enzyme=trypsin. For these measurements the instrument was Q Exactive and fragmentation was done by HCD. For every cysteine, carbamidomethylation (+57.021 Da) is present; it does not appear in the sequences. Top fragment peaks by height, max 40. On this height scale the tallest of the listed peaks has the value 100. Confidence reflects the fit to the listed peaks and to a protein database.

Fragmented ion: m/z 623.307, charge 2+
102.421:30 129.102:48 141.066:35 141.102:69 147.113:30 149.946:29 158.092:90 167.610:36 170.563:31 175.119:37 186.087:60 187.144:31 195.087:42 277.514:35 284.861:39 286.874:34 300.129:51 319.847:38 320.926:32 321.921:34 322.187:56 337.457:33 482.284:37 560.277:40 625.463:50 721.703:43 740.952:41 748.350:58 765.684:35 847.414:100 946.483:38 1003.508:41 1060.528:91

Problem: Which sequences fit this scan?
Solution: NAGGVVTDDEIR
Confidence: secure, 99%
Lower-ranked matches: nothing close

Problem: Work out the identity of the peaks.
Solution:
* 175.119 = y1
* 748.350 = y6
* 847.414 = y7
* 946.483 = y8
* 1003.508 = y9
* 1060.528 = y10
* 186.087 = b2
* 300.129 = b4
* 158.092 = a2

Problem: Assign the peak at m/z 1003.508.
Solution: The identity of the m/z 1003.508 peak is y9: the last 9 residues (GVVTDDEIR), charge 1+.